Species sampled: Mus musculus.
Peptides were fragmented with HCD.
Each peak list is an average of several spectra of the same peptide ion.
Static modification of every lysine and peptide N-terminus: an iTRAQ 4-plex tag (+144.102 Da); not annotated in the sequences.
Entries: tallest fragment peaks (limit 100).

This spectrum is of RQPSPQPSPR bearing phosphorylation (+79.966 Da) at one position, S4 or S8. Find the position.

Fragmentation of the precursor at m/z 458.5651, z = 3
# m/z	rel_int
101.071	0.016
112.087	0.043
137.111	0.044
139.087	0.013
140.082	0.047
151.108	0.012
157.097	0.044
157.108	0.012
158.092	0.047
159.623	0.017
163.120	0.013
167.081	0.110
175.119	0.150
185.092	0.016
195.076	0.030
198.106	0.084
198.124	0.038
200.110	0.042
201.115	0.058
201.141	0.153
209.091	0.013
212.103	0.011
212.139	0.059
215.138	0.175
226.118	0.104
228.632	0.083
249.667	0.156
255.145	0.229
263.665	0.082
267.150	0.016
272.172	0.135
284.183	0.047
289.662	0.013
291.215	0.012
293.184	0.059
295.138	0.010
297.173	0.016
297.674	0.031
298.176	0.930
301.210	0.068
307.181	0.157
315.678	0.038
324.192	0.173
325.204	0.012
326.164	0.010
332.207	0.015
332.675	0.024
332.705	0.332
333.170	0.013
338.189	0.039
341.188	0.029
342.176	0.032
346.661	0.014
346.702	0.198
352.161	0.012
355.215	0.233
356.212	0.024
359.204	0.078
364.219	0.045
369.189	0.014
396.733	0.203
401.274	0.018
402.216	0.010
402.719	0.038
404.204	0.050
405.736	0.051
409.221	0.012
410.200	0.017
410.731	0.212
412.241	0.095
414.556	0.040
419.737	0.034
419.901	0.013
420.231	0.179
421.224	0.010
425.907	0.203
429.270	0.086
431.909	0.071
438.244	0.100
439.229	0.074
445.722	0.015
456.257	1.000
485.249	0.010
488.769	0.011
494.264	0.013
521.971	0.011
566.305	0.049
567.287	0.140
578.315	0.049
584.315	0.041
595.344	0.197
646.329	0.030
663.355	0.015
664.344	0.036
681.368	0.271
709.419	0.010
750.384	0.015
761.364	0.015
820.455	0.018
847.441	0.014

The modification is placed on S4, which gives RQPS[Phospho]PQPSPR. The signal assigned to y4++ at 228.632, y4 at 456.257 and y6 at 681.368 is compatible with S4 and not with S8.

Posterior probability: 99%
Fragment matches:
175.119 → y1
272.172 → y2
359.204 → y3
456.257 → y4
228.632 → y4++
584.315 → y5
681.368 → y6
341.188 → y6++
301.210 → b1
151.108 → b1++
429.270 → b2
215.138 → b2++
263.665 → b3++
157.108 → y1-H2O
158.092 → y1-NH3
255.145 → y2-NH3
342.176 → y3-NH3
438.244 → y4-H2O
439.229 → y4-NH3
566.305 → y5-H2O
567.287 → y5-NH3
663.355 → y6-H2O
664.344 → y6-NH3
332.675 → y6-NH3++
750.384 → y7-H3PO4
847.441 → y8-H3PO4
412.241 → b2-NH3
595.344 → b4-H3PO4
298.176 → b4-H3PO4++
346.702 → b5-H3PO4++
820.455 → b6-H3PO4
410.731 → b6-H3PO4++
401.274 → a2
425.907 → precursor-H3PO4+++
157.097 → internal PS-CO
167.081 → internal PS-H2O
185.092 → internal PS
198.124 → internal QP-CO
226.118 → internal QP
410.200 → internal PQPS
101.071 → imm(Q)
112.087 → imm(R-NH3)